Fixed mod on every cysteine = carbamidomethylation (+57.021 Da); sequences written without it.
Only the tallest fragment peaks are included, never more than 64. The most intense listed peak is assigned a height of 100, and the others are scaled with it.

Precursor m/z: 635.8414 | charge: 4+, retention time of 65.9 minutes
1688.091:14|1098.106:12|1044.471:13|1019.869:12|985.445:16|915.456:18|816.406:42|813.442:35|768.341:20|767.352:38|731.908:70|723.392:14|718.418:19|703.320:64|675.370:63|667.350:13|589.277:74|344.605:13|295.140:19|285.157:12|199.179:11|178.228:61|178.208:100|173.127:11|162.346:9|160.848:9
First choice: IK[GG]ERPALNAQGGIYVINPEMGR
Confidence in the match: fairly high, 90%
Molecular formula: C110H182N34O33S | Theoretical neutral mass: 2539.3329 Da | Bonds covered: 6 of 21 | Neutral mass: 2539.336 Da
Peaks accounted for: y(5) = 589.28 | y(5) 2+ = 295.14 | y(6) = 703.32 | y(7) = 816.41 | b(12) 2+ = 675.37 | b(13) 2+ = 731.91 | b(14) 2+ = 813.44 | b(13)-NH3 2+ = 723.39

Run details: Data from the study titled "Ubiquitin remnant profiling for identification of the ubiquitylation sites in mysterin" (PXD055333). The sample under study is from Homo sapiens. Conditions of this sample: strain: HEK293T; material: cells; genotype: mysterin RZ finger mutant (H4509A) overexpression; extract: K-ε-GG ubiquitin remnant peptide enrichment. Proteins were cut into peptides with trypsin. Precursors were fragmented using HCD; instrument: Orbitrap Fusion Lumos.